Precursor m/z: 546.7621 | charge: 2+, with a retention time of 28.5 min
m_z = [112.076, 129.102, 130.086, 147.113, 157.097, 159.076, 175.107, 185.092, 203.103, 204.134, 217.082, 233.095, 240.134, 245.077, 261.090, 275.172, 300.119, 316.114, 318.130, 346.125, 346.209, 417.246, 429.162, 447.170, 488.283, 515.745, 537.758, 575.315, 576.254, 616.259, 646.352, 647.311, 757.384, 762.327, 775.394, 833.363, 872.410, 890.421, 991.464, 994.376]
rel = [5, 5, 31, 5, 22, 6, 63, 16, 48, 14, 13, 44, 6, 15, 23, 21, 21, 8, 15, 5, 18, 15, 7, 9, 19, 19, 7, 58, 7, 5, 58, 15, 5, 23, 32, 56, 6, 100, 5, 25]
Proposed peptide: TTDEASAAAAGK
Confidence in the match: almost certain, 99%
Also possible: none
Calculated mass: 1091.5095 Da; Matched intensity: 71%; Bonds covered: 11 of 11; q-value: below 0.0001; Protein match: Phosphoglucomutase (ABID13_002388, A0A3E2VC02)
Annotated peaks: y10 890.421 | a2 175.107 | y8 646.352 | y7 575.315 | b2 203.103 | y9 775.394 | y1-NH3 130.086 | b3-H2O 300.119 | y3 275.172 | y6 488.283 | y4 346.209 | b2-H2O 185.092 | b3 318.130 | y5 417.246 | internal DE 245.077 | y2 204.134 | internal TD 217.082 | b4 447.170 | internal DEA 316.114 | b4-H2O 429.162 | parent-H2O++ 537.758 | y10-H2O 872.410 | internal AS 159.076 | y9-H2O 757.384 | y1-H2O 129.102 | y1 147.113 | y11 991.464 | internal TDE 346.125

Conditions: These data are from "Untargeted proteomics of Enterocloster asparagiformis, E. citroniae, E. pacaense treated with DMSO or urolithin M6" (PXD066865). Experimental condition: material: cell lysate; treatment: vehicle (DMSO); time: 4 h. Digestion protease: trypsin. Instrument used: Orbitrap Fusion.